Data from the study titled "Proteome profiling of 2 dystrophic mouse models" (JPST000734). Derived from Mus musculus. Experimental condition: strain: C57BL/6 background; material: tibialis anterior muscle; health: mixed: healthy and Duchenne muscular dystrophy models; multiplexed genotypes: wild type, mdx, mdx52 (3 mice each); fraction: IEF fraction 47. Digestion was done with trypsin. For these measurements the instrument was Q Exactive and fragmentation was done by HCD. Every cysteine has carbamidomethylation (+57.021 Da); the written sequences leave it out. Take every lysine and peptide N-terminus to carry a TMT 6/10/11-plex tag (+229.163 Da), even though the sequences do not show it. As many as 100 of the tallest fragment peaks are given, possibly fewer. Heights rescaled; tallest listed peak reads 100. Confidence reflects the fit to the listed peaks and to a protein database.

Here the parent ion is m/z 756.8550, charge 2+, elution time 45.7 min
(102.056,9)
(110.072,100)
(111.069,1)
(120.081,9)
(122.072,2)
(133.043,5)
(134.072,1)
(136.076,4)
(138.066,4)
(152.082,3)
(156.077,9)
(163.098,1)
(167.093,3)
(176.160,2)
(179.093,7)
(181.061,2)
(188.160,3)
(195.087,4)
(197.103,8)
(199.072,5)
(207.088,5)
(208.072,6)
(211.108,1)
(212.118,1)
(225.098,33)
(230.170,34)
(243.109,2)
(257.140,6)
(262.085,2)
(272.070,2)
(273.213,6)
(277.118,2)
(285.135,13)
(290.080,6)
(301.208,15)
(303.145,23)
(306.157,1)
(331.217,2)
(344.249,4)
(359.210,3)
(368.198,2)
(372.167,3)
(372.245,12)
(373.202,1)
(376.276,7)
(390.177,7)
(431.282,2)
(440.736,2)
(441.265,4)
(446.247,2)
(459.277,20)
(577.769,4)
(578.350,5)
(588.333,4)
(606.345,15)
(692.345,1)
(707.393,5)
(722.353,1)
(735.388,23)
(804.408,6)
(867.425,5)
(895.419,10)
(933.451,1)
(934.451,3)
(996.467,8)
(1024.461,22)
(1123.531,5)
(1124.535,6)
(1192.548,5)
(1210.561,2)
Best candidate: AASFECEVSHF
Conf.: 0.99
PTMs: only the fixed ones; Molecular formula: C64[13C]4H98N15[15N]O21S; Intensity explained: 81%; Backbone bonds with an ion: 9 of 10; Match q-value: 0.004; Species: Mus musculus; Residues whose order the peaks leave open: H10-F11
Peak labels:
303.145: y2
390.177: y3
301.208: b1
372.245: b2
459.277: b3
606.345: b4
735.388: b5
895.419: b6
1024.461: b7
1123.531: b8
1210.561: b9
285.135: y2-H2O
372.167: y3-H2O
441.265: b3-H2O
588.333: b4-H2O
1192.548: b9-H2O
273.213: a1
344.249: a2
431.282: a3
578.350: a4
707.393: a5
867.425: a6
996.467: a7
197.103: int. SH-CO
207.088: int. SH-H2O
225.098: int. SH
262.085: int. EC-CO
272.070: int. EC-H2O
277.118: int. FE
290.080: int. EC
102.056: immonium E
110.072: immonium H
120.081: immonium F
133.043: immonium C(cam)
230.170: intact tag
1124.535: b8 13C